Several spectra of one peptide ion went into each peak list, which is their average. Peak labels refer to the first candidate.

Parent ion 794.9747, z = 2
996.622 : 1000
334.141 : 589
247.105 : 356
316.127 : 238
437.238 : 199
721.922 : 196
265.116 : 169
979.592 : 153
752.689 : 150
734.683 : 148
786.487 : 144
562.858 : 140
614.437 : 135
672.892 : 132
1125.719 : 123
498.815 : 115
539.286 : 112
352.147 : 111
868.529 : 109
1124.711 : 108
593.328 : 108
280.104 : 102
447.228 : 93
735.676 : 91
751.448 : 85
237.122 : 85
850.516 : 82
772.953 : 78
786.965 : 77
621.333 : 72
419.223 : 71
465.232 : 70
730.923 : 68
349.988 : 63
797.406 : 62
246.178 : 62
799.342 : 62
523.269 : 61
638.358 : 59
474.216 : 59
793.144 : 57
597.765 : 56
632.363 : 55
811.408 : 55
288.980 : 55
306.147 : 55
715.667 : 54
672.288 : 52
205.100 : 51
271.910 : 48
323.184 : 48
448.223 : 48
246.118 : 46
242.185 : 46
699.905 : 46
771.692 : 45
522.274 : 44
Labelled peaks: 237.122 [a2+] | 242.185 [IK internal] | 246.178 [y2+] | 247.105 [b2-H2O+] | 265.116 [b2+] | 334.141 [b3-H2O+] | 352.147 [b3+] | 437.238 [a4+] | 447.228 [b4-H2O+] | 465.232 [b4+] | 498.815 [y9++] | 539.286 [PLGDR internal] | 562.858 [y10++] | 593.328 [b5+] | 614.437 [y5+] | 638.358 [PLGDRV internal] | 721.922 [b13++] | 786.487 [y7+] | 979.592 [y9-NH3+] | 996.622 [y9+] | 1124.711 [y10+] | 1125.719 [y10+ isotope]
Match: YTSIKPLGDRVLVK
Confidence: near certain, 99%
Not ruled out: nothing close
Modifications: none; Backbone bonds with an ion: 8 of 13

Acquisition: Derived from Zea mays. The fragmentation method was CID.